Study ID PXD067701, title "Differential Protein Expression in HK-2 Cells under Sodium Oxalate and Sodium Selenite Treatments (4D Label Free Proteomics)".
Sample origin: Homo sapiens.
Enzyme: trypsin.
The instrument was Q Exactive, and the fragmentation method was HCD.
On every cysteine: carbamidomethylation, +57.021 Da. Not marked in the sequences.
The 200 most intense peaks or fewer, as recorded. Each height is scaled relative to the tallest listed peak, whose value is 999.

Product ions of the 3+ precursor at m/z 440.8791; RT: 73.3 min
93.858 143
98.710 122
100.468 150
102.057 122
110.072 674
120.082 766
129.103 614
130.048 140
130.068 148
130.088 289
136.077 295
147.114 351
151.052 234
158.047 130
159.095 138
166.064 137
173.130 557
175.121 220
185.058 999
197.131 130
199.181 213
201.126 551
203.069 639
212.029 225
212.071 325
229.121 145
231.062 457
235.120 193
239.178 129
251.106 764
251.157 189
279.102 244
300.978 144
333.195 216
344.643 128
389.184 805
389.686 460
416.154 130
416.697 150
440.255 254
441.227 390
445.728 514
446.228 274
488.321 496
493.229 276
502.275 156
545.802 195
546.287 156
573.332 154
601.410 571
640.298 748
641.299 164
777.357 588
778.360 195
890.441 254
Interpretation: DDSLIHFCWK
Confidence in the match: 99%
Formula: C60H85N15O17S
Theoretical neutral mass: 1319.5969 Da
Mass error: +14.1 ppm
Matched intensity: 54%
Cleavages seen: 8 of 9
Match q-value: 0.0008
From protein: Proteasomal ubiquitin receptor ADRM1 (ADRM1, Q16186)
Location: 53-62
Species: Homo sapiens
Neutral mass: 1319.615 Da
Cleavage: one end was not made by the enzyme
Annotation: 110.072 = imm H, 120.082 = imm F, 129.103 = y1-H2O, 130.088 = y1-NH3, 147.114 = y1, 159.095 = imm W, 173.130 = internal SL-CO, 201.126 = internal SL, 203.069 = a2, 231.062 = b2, 333.195 = y2, 389.184 = y5++, 389.686 = y5++ isotope, 445.728 = y6++, 446.228 = y6++ isotope, 493.229 = y3, 502.275 = y7++, 640.298 = y4, 641.299 = y4 isotope, 777.357 = y5, 778.360 = y5 isotope, 890.441 = y6